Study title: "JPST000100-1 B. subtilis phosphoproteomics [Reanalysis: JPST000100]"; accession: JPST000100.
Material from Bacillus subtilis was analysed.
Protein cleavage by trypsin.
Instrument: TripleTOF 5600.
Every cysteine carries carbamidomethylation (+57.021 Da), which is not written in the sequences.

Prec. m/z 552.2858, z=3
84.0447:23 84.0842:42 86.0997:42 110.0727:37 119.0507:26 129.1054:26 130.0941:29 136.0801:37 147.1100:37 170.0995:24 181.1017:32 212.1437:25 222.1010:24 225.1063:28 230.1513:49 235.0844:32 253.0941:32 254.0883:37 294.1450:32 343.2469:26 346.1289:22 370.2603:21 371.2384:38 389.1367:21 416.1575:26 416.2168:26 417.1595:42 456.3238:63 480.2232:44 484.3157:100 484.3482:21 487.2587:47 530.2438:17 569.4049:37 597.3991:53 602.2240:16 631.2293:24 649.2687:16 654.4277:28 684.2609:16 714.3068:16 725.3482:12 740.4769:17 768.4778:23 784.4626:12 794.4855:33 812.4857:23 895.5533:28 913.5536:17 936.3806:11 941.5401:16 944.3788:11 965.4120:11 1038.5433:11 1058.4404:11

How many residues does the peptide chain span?
Length: 15 residues.

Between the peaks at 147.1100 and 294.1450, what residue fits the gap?
The residue matching the gap of 147.0350 is methionine (M) with oxidation, residue mass 147.0354.

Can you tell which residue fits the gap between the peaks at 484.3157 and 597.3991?
The gap is 113.0834, which matches leucine or isoleucine (L/I), residue mass 113.0841.

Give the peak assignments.
| m/z | ion |
|---|---|
| 147.1100 | y1 |
| 294.1450 | y2 |
| 714.3068 | y6 |
| 944.3788 | y8 |
| 1058.4404 | y10 |
| 371.2384 | b3 |
| 484.3157 | b4 |
| 597.3991 | b5 |
| 654.4277 | b6 |
| 812.4857 | b8 |
| 941.5401 | b9 |
| 794.4855 | b8-H2O |
| 343.2469 | a3 |
| 456.3238 | a4 |
| 569.4049 | a5 |
| 84.0447 | imm. E-H2O |

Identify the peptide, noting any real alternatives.
RTILIGGTEYAGEM(+15.99)K (secure)